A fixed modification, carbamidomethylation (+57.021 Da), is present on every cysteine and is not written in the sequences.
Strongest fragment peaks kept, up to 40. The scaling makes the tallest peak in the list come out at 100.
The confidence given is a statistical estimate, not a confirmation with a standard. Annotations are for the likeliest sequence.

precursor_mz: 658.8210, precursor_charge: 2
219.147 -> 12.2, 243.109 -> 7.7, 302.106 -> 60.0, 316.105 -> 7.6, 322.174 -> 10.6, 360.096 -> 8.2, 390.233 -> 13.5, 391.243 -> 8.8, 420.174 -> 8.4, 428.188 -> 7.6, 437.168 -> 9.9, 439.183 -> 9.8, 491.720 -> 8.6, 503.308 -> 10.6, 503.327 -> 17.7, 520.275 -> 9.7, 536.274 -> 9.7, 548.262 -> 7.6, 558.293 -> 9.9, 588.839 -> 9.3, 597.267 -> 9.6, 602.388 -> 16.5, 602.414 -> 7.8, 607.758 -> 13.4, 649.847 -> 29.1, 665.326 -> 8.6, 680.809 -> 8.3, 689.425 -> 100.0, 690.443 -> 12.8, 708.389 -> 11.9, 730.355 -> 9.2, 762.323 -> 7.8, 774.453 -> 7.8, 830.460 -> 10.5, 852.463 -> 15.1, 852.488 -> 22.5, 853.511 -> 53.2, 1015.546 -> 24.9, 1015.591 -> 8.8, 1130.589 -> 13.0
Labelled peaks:
ion	m/z
y4	390.233
y5	503.327
y6	602.388
y7	689.425
y8	852.488
y9	1015.546
y10	1130.589
Candidate: DADYYSVLGVSK (confidence 99%)
Modifications: none
Elemental formula: C59H89N13O21
Calculated monoisotopic mass: 1315.6296 Da
Precursor mass error: -1.6 ppm
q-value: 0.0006
Order not fixed by the main ion series: D1-A2, G9-K12

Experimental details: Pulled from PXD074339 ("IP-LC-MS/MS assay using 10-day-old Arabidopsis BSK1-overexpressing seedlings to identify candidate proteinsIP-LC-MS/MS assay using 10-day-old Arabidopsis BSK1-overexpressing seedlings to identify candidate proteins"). Sample: Arabidopsis thaliana. Recorded for this sample: material: seedlings; time: 10 days; extract: anti-GFP immunoprecipitation. The protease here was trypsin. The measurements used timsTOF Pro as the mass spectrometer and CID for fragmentation.